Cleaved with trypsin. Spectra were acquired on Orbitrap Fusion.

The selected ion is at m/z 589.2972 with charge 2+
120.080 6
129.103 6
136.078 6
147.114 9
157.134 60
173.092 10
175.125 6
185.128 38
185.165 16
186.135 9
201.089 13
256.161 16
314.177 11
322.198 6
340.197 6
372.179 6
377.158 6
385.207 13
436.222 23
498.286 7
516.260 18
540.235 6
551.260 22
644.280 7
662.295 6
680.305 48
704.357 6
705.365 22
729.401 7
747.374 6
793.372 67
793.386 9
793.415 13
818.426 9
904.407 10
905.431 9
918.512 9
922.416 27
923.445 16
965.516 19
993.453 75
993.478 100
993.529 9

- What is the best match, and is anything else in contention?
  ALAELEDNFR (high)

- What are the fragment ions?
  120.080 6 Imm-F
129.103 6 unassigned
136.078 6 unassigned
147.114 9 unassigned
157.134 60 a2
173.092 10 unassigned
175.125 6 unassigned
185.128 38 b2
185.165 16 unassigned
186.135 9 unassigned
201.089 13 unassigned
256.161 16 b3
314.177 11 unassigned
322.198 6 unassigned
340.197 6 unassigned
372.179 6 unassigned
377.158 6 unassigned
385.207 13 b4
436.222 23 y3
498.286 7 b5
516.260 18 unassigned
540.235 6 unassigned
551.260 22 y4
644.280 7 unassigned
662.295 6 y5-H2O
680.305 48 y5
704.357 6 unassigned
705.365 22 unassigned
729.401 7 unassigned
747.374 6 unassigned
793.372 67 unassigned
793.386 9 y6
793.415 13 unassigned
818.426 9 unassigned
904.407 10 y7-H2O
905.431 9 unassigned
918.512 9 unassigned
922.416 27 y7
923.445 16 unassigned
965.516 19 unassigned
993.453 75 y8
993.478 100 unassigned
993.529 9 unassigned

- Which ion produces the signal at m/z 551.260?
  That peak, m/z 551.260, is y4: the last 4 residues (DNFR), charge 1+.

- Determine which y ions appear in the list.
  y3, y4, y5, y6, y7 and y8.

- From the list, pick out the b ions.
  b2, b3, b4 and b5.